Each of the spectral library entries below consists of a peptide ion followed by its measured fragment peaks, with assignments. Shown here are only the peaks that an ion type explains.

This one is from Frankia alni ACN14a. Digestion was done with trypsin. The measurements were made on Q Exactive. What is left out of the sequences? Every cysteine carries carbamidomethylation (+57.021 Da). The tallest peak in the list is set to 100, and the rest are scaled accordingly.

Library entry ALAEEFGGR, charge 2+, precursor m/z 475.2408
86.097 54 Imm-L/I
102.055 2 Imm-E
120.081 3 Imm-F
157.134 100 a2
158.093 3 y1-NH3
173.092 10 int AE-CO
175.119 6 y1
185.129 55 b2
201.087 14 int AE
232.141 5 y2
256.166 7 b3
272.135 2 y3-NH3
289.162 10 y3
330.129 4 int AEE
419.206 2 y4-NH3
436.231 23 y4
547.262 3 y5-H2O
565.274 25 y5
676.301 3 y6-H2O
694.316 24 y6
765.353 58 y7
Estimated confidence: firm, 99%

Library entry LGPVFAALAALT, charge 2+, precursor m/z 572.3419
86.097 100 Imm-L/I
102.055 8 y1-H2O
120.066 45 y1
120.080 5 Imm-F
155.081 5 int GP
157.134 8 int AL-CO
169.134 23 int PV-CO
171.113 3 b2
185.128 10 int AL
197.128 8 int PV
215.139 12 y2-H2O
233.149 18 y2
254.150 6 int GPV
256.165 13 int AAL
268.166 4 b3
286.176 10 y3-H2O
290.148 4 int FAA
327.202 6 int AALA
339.239 7 a4
344.197 5 int PVF
357.211 5 y4-H2O
367.234 4 b4
369.251 3 int LAAL
401.215 2 int GPVF
403.234 4 int FAAL
415.234 4 int PVFA
514.302 3 b5
541.332 3 y6-H2O
585.340 5 b6
599.356 7 int PVFAAL
612.367 5 y7-H2O
628.379 5 a7
656.376 19 b7
759.440 6 y8-H2O
769.462 15 b8
840.497 13 b9
911.533 5 b10
Estimated confidence: firm, 99%